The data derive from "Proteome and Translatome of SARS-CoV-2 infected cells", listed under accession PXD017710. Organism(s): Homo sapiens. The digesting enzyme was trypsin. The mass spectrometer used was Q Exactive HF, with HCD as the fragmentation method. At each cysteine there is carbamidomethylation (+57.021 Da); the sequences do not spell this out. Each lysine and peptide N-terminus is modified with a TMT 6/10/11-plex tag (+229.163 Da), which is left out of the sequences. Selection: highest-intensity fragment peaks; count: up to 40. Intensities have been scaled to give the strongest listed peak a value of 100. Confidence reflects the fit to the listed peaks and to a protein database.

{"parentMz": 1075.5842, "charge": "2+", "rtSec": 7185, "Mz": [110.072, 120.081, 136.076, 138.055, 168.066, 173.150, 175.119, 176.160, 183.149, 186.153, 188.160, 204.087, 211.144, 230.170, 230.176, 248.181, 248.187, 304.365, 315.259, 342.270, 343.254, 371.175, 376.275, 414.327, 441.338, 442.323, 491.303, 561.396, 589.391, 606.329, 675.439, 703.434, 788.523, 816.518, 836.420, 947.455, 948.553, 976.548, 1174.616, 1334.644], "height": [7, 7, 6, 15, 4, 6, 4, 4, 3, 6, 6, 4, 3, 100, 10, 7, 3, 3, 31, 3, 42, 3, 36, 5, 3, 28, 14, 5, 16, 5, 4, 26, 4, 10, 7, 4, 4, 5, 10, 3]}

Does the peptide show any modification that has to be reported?
No, none.

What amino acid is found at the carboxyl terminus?
That is lysine (K).

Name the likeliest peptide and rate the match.
1) IVFNLCPLQTEDDK (very high, 99%)

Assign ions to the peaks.
| m/z | ion |
|---|---|
| 120.081 | imm F |
| 183.149 | internal PL-CO |
| 211.144 | internal PL |
| 230.170 | whole tag |
| 315.259 | a1 |
| 343.254 | b1 |
| 371.175 | internal LCP |
| 376.275 | y1 |
| 414.327 | a2 |
| 442.323 | b2 |
| 491.303 | y2 |
| 561.396 | a3 |
| 589.391 | b3 |
| 606.329 | y3 |
| 675.439 | a4 |
| 703.434 | b4 |
| 788.523 | a5 |
| 816.518 | b5 |
| 836.420 | y5 |
| 947.455 | y6-NH3 |
| 948.553 | a6 |
| 976.548 | b6 |
| 1174.616 | y8 |
| 1334.644 | y9 |

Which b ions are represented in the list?
b1, b2, b3, b4, b5 and b6.

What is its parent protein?
Gem-associated protein 5 (GEMIN5, Q8TEQ6), residues 336 to 349.